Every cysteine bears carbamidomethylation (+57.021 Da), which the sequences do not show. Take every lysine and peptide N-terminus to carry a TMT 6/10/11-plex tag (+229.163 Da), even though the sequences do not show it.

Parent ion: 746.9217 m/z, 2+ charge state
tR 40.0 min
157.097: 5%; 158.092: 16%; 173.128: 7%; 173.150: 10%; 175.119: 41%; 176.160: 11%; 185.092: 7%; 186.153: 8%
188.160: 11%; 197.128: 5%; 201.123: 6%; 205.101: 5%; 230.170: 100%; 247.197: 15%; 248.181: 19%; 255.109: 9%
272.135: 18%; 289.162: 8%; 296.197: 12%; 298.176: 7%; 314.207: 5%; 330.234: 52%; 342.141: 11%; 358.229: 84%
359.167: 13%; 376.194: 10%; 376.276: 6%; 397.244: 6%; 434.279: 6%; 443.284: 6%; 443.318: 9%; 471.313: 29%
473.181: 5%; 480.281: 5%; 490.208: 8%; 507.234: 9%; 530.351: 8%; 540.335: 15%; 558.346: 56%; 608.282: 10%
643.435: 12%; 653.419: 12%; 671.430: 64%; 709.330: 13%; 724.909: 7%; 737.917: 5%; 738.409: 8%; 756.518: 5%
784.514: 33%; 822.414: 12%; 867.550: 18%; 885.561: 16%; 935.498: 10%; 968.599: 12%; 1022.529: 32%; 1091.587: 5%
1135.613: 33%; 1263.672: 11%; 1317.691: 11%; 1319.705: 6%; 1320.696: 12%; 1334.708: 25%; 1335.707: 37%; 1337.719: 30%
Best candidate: QLSLLTTMSNR - 99%
PTMs: only the fixed ones
Calculated monoisotopic mass: 1491.8282 Da
Intensity explained: 73%
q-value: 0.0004
Protein: Vitamin D-binding protein (Gc, A0A8I5ZW66)
Observed mass: 1491.829 Da
Residues the ladder does not order: none
Peaks accounted for:
157.097: 5% [?]; 158.092: 16% [y1-NH3]; 173.128: 7% [int. LS-CO]; 173.150: 10% [?]; 175.119: 41% [y1]; 176.160: 11% [?]; 185.092: 7% [?]; 186.153: 8% [?]
188.160: 11% [?]; 197.128: 5% [?]; 201.123: 6% [int. LS]; 205.101: 5% [?]; 230.170: 100% [tag ion]; 247.197: 15% [?]; 248.181: 19% [?]; 255.109: 9% [?]
272.135: 18% [y2-NH3]; 289.162: 8% [y2]; 296.197: 12% [int. LSL-H2O]; 298.176: 7% [?]; 314.207: 5% [int. LSL]; 330.234: 52% [a1]; 342.141: 11% [?]; 358.229: 84% [b1]
359.167: 13% [y3-NH3]; 376.194: 10% [y3]; 376.276: 6% [?]; 397.244: 6% [?]; 434.279: 6% [?]; 443.284: 6% [?]; 443.318: 9% [a2]; 471.313: 29% [b2]
473.181: 5% [?]; 480.281: 5% [?]; 490.208: 8% [y4-NH3]; 507.234: 9% [y4]; 530.351: 8% [a3]; 540.335: 15% [b3-H2O]; 558.346: 56% [b3]; 608.282: 10% [y5]
643.435: 12% [a4]; 653.419: 12% [b4-H2O]; 671.430: 64% [b4]; 709.330: 13% [y6]; 724.909: 7% [?]; 737.917: 5% [precursor-H2O++]; 738.409: 8% [precursor-NH3++]; 756.518: 5% [a5]
784.514: 33% [b5]; 822.414: 12% [y7]; 867.550: 18% [b6-H2O]; 885.561: 16% [b6]; 935.498: 10% [y8]; 968.599: 12% [b7-H2O]; 1022.529: 32% [y9]; 1091.587: 5% [?]
1135.613: 33% [y10]; 1263.672: 11% [?]; 1317.691: 11% [?]; 1319.705: 6% [?]; 1320.696: 12% [?]; 1334.708: 25% [?]; 1335.707: 37% [?]; 1337.719: 30% [?]

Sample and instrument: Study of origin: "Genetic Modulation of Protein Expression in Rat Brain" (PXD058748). Species of origin: Rattus norvegicus. Sample conditions: material: whole brain. Proteins were subjected to digestion with trypsin. Instrument: Orbitrap Fusion, HCD.